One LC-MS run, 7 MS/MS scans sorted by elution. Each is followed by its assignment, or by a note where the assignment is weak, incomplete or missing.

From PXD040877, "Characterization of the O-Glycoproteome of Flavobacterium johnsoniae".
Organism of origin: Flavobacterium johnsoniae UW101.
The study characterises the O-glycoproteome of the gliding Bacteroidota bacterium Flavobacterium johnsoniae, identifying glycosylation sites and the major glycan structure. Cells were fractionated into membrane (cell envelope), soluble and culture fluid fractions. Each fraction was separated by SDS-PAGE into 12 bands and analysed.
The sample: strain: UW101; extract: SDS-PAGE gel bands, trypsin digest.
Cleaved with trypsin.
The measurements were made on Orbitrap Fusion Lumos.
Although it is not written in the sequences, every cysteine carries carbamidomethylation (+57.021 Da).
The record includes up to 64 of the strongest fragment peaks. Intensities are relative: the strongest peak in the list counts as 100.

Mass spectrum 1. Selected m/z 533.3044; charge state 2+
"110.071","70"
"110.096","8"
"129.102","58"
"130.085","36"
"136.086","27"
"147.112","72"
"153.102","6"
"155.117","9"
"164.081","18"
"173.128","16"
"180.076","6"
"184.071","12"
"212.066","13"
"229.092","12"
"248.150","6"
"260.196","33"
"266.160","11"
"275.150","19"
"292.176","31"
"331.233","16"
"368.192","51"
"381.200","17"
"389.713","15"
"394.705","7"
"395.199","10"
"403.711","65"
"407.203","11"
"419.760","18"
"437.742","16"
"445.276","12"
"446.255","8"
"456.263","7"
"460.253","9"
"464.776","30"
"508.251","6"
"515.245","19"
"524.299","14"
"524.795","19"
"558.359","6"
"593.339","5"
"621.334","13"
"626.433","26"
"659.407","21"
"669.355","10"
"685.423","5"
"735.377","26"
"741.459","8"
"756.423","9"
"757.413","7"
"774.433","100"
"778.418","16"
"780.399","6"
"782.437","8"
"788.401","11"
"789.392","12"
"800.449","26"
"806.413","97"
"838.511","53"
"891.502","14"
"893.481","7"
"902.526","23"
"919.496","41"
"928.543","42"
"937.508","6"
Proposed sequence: (+26.02)-HKDTLNALK
Confidence: moderate, 80%
Ions assigned: 110.07 is imm H, 129.10 is y1-H2O+, 130.09 is y1-NH3+, 136.09 is a1+, 147.11 is y1+, 164.08 is b1+, 260.20 is y2+, 275.15 is b2-NH3+, 292.18 is b2+, 331.23 is y3+, 368.19 is b6++, 394.71 is b7-H2O++, 395.20 is b7-NH3++, 403.71 is b7++, 407.20 is b3+, 445.28 is y4+, 460.25 is b8++, 508.25 is b4+, 524.30 is prec-H2O++, 524.80 is prec-NH3++, 558.36 is y5+, 593.34 is a5+, 621.33 is b5+, 659.41 is y6+, 735.38 is b6+, 756.42 is y7-H2O+, 757.41 is y7-NH3+, 774.43 is y7+, 778.42 is a7+, 788.40 is b7-H2O+, 789.39 is b7-NH3+, 806.41 is b7+, 891.50 is a8+, 902.53 is y8+, 919.50 is b8+

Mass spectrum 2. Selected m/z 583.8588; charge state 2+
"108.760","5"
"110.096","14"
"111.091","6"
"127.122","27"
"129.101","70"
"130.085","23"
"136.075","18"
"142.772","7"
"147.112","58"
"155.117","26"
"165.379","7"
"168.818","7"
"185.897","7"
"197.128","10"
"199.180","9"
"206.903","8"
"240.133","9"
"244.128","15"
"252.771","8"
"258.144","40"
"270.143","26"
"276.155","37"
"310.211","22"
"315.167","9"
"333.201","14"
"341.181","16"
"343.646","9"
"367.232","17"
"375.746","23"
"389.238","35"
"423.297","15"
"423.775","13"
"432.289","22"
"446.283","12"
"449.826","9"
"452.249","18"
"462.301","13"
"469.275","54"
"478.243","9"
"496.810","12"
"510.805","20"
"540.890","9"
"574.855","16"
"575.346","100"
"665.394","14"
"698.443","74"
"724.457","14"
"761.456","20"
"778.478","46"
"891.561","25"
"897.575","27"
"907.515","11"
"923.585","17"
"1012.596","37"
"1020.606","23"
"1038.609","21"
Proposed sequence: (+26.02)-KDAKPVILEK
Confidence: high, 90%
Mods: an acetaldehyde adduct on the N-terminus
Explained intensity: 74%
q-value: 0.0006
Species: Flavobacterium johnsoniae
Ions assigned: 127.12 is a1+, 129.10 is y1-H2O+, 130.09 is y1-NH3+, 147.11 is y1+, 155.12 is b1+, 197.13 is int(PV), 258.14 is y2-H2O+, 270.14 is b2+, 276.16 is y2+, 310.21 is int(PVI), 315.17 is int(DAK), 333.20 is b6++, 341.18 is b3+, 389.24 is y3+, 423.30 is int(PVIL), 446.28 is b8++, 452.25 is b4-NH3+, 469.28 is b4+, 510.81 is b9++, 574.86 is prec-H2O++, 575.35 is prec-NH3++, 665.39 is b6+, 698.44 is y6+, 761.46 is b7-NH3+, 778.48 is b7+, 891.56 is b8+, 897.58 is y8+, 1012.60 is y9+, 1020.61 is b9+

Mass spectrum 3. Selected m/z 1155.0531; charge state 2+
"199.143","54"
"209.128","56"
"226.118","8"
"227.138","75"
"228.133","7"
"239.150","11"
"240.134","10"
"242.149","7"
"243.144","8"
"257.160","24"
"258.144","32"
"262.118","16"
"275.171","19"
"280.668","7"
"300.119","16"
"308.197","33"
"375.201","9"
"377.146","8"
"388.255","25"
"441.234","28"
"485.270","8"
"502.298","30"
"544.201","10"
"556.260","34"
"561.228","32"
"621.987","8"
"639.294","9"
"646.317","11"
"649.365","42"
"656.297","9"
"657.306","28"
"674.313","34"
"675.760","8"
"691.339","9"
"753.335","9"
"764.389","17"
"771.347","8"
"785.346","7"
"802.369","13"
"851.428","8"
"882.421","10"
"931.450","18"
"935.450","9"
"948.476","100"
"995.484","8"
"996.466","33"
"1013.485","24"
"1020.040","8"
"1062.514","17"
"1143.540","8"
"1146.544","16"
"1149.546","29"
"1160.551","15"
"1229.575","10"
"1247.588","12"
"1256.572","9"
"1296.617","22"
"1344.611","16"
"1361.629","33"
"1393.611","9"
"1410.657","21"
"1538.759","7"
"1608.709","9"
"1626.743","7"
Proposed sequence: (+26.02)-VTVDDTNKNFSNPSDFNLQK
Confidence: high, 90%
Mods: an acetaldehyde adduct on the N-terminus
Explained intensity: 86%
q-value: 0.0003
Species: Flavobacterium johnsoniae
Ions assigned: 199.14 is a2+, 209.13 is b2-H2O+, 227.14 is b2+, 228.13 is int(NL), 242.15 is int(LQ), 243.14 is int(NK), 257.16 is y2-H2O+, 258.14 is y2-NH3+, 262.12 is int(NF), 275.17 is y2+, 300.12 is int(PSD), 308.20 is b3-H2O+, 375.20 is int(FNL), 377.15 is int(DFN), 388.26 is y3+, 441.23 is b4+, 485.27 is y4-NH3+, 502.30 is y4+, 556.26 is b5+, 561.23 is int(PSDFN), 639.29 is b6-H2O+, 649.37 is y5+, 657.31 is b6+, 674.31 is int(PSDFNL), 753.34 is b7-H2O+, 764.39 is y6+, 771.35 is b7+, 851.43 is y7+, 882.42 is b8-NH3+, 931.45 is y8-NH3+, 948.48 is y8+, 995.48 is b9-H2O+, 996.47 is b9-NH3+, 1013.49 is b9+, 1062.51 is y9+, 1146.54 is prec-NH3++, 1149.55 is y10+, 1160.55 is b10+, 1229.58 is b11-H2O+, 1247.59 is b11+, 1296.62 is y11+, 1344.61 is b12-NH3+, 1361.63 is b12+, 1410.66 is y12+, 1538.76 is y13+

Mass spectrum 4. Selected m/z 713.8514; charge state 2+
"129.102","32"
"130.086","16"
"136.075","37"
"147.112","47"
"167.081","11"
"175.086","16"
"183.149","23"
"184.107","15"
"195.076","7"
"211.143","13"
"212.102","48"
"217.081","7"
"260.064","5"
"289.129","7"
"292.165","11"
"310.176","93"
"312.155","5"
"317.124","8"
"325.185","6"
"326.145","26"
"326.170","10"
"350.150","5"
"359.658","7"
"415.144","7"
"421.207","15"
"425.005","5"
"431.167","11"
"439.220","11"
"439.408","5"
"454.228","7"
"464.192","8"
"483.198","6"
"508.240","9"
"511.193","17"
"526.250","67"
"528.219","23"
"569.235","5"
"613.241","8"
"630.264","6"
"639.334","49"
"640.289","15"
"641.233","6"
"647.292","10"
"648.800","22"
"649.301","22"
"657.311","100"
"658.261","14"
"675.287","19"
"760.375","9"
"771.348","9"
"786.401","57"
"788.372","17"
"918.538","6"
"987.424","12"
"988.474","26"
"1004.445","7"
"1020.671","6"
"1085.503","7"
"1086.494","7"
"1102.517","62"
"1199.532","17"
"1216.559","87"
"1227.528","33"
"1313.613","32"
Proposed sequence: IPNNW(+15.99)FLSEYK
Confidence: moderate, 75%
Ions assigned: 129.10 is y1-H2O+, 130.09 is y1-NH3+, 136.08 is imm Y, 147.11 is y1+, 183.15 is a2+, 184.11 is int(PN-CO), 211.14 is b2+, 212.10 is int(PN), 217.08 is int(SE), 289.13 is int(NW(+15.99)-CO), 292.17 is y2-H2O+, 310.18 is y2+, 317.12 is int(NW(+15.99)), 325.19 is b3+, 326.15 is int(PNN), 350.15 is int(W(+15.99)F), 421.21 is y3-H2O+, 431.17 is int(NNW(+15.99)), 439.22 is y3+, 464.19 is int(NW(+15.99)F), 508.24 is y4-H2O+, 526.25 is y4+, 528.22 is int(PNNW(+15.99)), 639.33 is y5+, 648.80 is y10-NH3++, 649.30 is y10-NH3++ 13C, 657.31 is y10++, 675.29 is int(PNNW(+15.99)F), 760.38 is a6+, 771.35 is b6-NH3+, 786.40 is y6+, 788.37 is b6+, 1102.52 is y8+, 1199.53 is y9-NH3+, 1216.56 is y9+, 1313.61 is y10+

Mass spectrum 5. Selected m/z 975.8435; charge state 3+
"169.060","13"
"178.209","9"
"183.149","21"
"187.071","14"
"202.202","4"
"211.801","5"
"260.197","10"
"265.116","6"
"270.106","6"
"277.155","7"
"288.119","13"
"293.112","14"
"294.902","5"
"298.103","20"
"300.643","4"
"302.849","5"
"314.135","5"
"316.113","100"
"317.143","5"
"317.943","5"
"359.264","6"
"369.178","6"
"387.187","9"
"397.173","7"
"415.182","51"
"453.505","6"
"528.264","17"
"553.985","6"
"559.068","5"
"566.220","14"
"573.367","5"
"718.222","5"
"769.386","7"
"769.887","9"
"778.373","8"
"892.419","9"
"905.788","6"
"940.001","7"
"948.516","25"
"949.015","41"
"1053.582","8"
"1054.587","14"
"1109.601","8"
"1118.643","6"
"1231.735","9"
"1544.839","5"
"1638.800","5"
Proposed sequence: (+42.01)-SGEVIYEPIPESHDVLNKDIAFAVIK
Confidence: low, 40%
Ions assigned: 169.06 is b2-H2O+, 187.07 is b2+, 260.20 is y2+, 265.12 is int(YE-CO), 277.16 is int(IY), 288.12 is a3+, 293.11 is int(YE), 298.10 is b3-H2O+, 314.14 is int(PES), 316.11 is b3+, 359.26 is y3+, 387.19 is a4+, 397.17 is b4-H2O+, 415.18 is b4+, 528.26 is b5+, 566.22 is int(PESHD), 940.00 is y17-NH3++, 948.52 is y17++, 949.02 is y17++ 13C, 1053.58 is y19++, 1118.64 is y10+, 1231.74 is y11+

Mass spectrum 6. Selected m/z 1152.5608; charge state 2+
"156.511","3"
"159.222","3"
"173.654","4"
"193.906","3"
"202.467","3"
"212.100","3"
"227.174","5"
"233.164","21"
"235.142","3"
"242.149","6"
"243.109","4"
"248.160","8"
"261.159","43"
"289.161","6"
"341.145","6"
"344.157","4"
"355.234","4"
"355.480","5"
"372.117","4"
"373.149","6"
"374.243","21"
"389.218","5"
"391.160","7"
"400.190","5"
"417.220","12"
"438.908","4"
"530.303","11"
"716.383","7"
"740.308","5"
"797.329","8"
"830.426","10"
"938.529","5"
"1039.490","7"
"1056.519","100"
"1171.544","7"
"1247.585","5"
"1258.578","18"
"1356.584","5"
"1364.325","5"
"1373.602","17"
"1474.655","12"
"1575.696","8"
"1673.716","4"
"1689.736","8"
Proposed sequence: FLILQNTTN(+0.98)SDPENWLQNR
Confidence: very high, 99%
Mods: deamidation on N9
Explained intensity: 79%
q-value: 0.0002
Species: Flavobacterium johnsoniae
Ions assigned: 227.17 is int(LI), 233.16 is a2+, 242.15 is int(LQ), 243.11 is int(QN), 261.16 is b2+, 289.16 is y2+, 341.15 is int(PEN), 344.16 is int(QNT), 355.23 is int(ILQ), 374.24 is b3+, 400.19 is y3-NH3+, 417.22 is y3+, 530.30 is y4+, 716.38 is y5+, 830.43 is y6+, 1039.49 is y8-NH3+, 1056.52 is y8+, 1171.54 is y9+, 1258.58 is y10+, 1356.58 is y11-NH3+, 1373.60 is y11+, 1474.66 is y12+, 1575.70 is y13+, 1689.74 is y14+

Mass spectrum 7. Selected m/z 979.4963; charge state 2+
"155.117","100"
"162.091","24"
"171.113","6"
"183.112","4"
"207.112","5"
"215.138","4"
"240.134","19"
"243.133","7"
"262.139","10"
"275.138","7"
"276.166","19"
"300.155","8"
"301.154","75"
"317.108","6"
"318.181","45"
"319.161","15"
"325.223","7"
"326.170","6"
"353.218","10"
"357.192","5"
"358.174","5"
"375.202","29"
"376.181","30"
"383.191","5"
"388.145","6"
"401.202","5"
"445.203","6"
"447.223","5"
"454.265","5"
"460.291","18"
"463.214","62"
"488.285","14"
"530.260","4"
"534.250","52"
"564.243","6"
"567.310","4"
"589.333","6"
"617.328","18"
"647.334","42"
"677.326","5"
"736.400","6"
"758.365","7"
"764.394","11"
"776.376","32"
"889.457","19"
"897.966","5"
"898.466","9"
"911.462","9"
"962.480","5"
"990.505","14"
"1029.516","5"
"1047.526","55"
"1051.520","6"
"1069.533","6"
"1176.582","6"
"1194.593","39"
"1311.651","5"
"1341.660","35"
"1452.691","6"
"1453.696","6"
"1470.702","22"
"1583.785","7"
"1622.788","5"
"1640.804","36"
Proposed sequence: (+26.02)-YKGLEFFGTIELASGGDK
Confidence: very low, 25%
Ions assigned: 162.09 is a1+, 171.11 is int(GL), 215.14 is int(TI), 243.13 is int(LE), 262.14 is y2+, 300.16 is int(GLE), 301.15 is b2-NH3+, 317.11 is int(SGGD), 318.18 is b2+, 319.16 is y3+, 357.19 is b3-H2O+, 358.17 is b3-NH3+, 375.20 is b3+, 376.18 is y4+, 401.20 is int(GTIE), 445.20 is y5-H2O+, 447.22 is int(GLEF), 460.29 is a4+, 463.21 is y5+, 488.29 is b4+, 534.25 is y6+, 589.33 is a5+, 617.33 is b5+, 647.33 is y7+, 736.40 is a6+, 758.37 is y8-H2O+, 764.39 is b6+, 776.38 is y8+, 889.46 is y9+, 911.46 is b7+, 990.51 is y10+, 1029.52 is y11-H2O+, 1047.53 is y11+, 1051.52 is b9-H2O+, 1069.53 is b9+, 1176.58 is y12-H2O+, 1194.59 is y12+, 1311.65 is b11+, 1341.66 is y13+, 1452.69 is y14-H2O+, 1453.70 is y14-H2O+ 13C, 1470.70 is y14+, 1583.79 is y15+, 1640.80 is y16+